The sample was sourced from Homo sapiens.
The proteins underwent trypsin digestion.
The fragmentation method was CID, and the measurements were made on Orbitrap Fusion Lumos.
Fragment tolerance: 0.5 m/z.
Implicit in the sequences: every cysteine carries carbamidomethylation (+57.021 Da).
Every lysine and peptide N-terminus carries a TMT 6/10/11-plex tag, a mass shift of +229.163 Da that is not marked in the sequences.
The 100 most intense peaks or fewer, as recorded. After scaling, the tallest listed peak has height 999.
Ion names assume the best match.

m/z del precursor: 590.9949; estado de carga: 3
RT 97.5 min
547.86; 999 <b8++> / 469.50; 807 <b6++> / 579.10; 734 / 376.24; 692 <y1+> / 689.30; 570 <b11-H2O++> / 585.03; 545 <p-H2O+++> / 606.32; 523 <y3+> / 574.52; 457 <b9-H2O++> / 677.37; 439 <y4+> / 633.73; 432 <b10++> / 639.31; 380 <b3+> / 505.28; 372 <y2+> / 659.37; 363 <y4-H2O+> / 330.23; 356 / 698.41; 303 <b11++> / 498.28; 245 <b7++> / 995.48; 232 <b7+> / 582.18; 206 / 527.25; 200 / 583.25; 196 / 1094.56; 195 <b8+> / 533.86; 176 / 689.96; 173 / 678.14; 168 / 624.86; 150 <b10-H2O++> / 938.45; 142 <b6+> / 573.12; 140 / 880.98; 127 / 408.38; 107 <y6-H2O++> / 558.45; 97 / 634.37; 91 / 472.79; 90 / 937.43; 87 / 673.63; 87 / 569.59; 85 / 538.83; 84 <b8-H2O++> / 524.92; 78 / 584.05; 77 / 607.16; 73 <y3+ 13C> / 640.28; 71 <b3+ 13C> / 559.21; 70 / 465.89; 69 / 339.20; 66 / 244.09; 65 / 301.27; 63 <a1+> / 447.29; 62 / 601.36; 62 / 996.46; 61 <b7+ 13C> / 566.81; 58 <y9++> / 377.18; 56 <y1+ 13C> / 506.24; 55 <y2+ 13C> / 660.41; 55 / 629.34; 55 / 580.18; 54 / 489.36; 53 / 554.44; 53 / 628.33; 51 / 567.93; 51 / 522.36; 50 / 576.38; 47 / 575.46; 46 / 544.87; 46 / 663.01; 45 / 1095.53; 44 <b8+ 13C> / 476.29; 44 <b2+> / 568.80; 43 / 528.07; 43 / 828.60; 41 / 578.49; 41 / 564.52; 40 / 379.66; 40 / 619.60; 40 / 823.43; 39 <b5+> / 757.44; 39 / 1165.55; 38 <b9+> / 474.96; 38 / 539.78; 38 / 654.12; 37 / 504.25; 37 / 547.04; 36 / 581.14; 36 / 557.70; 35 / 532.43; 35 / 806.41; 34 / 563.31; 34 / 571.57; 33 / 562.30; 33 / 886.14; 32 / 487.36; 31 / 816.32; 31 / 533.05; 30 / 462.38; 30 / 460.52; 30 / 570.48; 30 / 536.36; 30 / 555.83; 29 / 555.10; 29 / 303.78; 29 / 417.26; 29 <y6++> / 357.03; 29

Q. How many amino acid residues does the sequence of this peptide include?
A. Length: 12 residues.

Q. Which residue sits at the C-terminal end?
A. Lysine [K].

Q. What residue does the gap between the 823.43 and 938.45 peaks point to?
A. Observed 115.02, residue mass 115.03, matched to aspartate (D).

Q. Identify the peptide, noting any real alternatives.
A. VFYPSDGVATEK
Certainty: almost certain
Could also be: n/a

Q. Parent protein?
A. Transketolase (TKT, P29401), residues 445 to 456.

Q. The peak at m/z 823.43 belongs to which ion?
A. The identity of the m/z 823.43 peak is b5+: the first 5 residues (VFYPS), charge 1+.

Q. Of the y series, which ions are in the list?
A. y1, y2, y3, y4, y6 and y9.

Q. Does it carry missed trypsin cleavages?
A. No.